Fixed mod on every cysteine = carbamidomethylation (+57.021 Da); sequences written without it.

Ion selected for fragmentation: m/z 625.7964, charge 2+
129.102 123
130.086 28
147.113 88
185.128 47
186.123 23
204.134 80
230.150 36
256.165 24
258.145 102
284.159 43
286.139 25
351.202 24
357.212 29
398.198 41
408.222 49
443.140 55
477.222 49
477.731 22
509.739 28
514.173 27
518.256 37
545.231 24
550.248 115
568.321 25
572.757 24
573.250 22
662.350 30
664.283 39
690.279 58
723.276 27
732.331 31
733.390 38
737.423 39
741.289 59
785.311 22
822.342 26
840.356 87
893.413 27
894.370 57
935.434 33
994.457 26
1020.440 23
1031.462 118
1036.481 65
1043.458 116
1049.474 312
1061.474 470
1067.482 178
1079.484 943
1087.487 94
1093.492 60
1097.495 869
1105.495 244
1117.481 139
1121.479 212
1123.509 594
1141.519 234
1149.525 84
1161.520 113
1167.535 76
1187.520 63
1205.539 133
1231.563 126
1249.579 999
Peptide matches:
- [-17.0265]-QTDDAAEVYKK: 0.90
Theoretical neutral mass: 1249.5826 Da | Explained intensity: 4% | From protein: Protein ELC-like (ELCL, Q9FFY6) | Protein positions: 184-194 | Protein's organism: Arabidopsis thaliana | Residues whose order the peaks leave open: Q1-D4, A6-K10
Fragment matches:
129.102	y1-H2O
130.086	y1-NH3
147.113	y1
443.140	b4
514.173	b5
737.423	y6

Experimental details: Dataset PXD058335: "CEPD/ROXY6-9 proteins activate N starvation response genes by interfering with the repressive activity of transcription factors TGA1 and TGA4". Material from Arabidopsis thaliana was analysed. Sample details: strain: Col-0; material: root; treatment: biotin 150 µM, 1 h; extract: streptavidin pull-down of biotinylated proteins. The proteins had been digested by trypsin. Analysis was carried out on Q Exactive HF. The peak lists were processed by MaxQuant, which moves fragments of known charge to their 1+ m/z.